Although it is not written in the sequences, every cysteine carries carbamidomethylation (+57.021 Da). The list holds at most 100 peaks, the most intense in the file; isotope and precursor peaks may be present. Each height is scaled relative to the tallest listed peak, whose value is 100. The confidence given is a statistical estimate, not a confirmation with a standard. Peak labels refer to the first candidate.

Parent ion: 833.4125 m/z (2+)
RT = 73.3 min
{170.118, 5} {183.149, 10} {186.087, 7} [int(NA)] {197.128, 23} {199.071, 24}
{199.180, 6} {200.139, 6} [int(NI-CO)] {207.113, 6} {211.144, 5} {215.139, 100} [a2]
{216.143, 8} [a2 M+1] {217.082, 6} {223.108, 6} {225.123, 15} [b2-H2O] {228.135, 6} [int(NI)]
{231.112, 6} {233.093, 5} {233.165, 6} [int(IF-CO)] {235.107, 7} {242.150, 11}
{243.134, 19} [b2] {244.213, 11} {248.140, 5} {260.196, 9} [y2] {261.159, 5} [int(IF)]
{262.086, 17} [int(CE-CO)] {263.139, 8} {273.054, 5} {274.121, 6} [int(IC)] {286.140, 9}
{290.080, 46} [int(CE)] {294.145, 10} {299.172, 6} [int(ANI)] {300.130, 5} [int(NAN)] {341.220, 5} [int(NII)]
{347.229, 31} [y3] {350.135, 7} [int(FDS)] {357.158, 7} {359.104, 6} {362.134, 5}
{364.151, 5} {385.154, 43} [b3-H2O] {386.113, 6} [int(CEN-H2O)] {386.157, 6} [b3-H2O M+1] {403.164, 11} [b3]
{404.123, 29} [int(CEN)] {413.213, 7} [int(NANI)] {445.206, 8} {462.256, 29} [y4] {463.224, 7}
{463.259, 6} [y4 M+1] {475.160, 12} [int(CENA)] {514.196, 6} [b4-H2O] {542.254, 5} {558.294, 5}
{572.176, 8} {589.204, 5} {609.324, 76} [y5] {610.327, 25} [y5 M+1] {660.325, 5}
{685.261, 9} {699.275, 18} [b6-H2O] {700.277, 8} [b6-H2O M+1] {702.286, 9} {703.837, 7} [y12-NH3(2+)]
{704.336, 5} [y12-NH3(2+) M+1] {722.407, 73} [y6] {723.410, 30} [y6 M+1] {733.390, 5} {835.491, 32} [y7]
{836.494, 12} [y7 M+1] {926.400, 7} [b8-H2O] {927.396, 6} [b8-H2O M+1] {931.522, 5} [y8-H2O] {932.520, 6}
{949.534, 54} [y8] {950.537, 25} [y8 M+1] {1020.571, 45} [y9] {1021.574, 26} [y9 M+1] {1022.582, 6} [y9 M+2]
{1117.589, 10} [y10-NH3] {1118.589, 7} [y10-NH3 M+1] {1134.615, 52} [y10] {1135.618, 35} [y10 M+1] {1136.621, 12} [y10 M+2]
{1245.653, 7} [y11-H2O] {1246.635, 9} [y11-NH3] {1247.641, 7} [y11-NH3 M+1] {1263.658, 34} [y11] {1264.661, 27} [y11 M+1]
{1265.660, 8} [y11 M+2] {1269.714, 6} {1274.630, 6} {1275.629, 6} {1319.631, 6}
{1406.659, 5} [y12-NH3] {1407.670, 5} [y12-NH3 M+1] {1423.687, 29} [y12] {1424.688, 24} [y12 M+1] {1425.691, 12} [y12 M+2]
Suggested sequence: EICENANIIFDSIK
Est. probability: 99%
PTMs: only the fixed ones | Molecular formula: C72H116N18O25S | Monoisotopic mass: 1664.8080 Da | Mass error: +1.5 ppm | Bond coverage: 11 of 13 | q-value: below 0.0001 | From protein: UDP-glucose:glycoprotein glucosyltransferase, putative (EHI_015280, C4M0W6) | Location: 668-681 | Taxon: Entamoeba histolytica | Measured neutral mass: 1664.810 Da

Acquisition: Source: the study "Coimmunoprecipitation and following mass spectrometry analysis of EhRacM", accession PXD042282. The sample was prepared from Entamoeba histolytica HM-1:IMSS. Recorded for this sample: strain: HM-1:IMSS; material: trophozoites; genotype: HA-EhRacM overexpression; treatment: DSP crosslinking; medium: BIS medium; extract: anti-HA co-immunoprecipitation eluate. The proteins had been digested by trypsin. The experiment used Orbitrap Fusion Lumos as its mass spectrometer.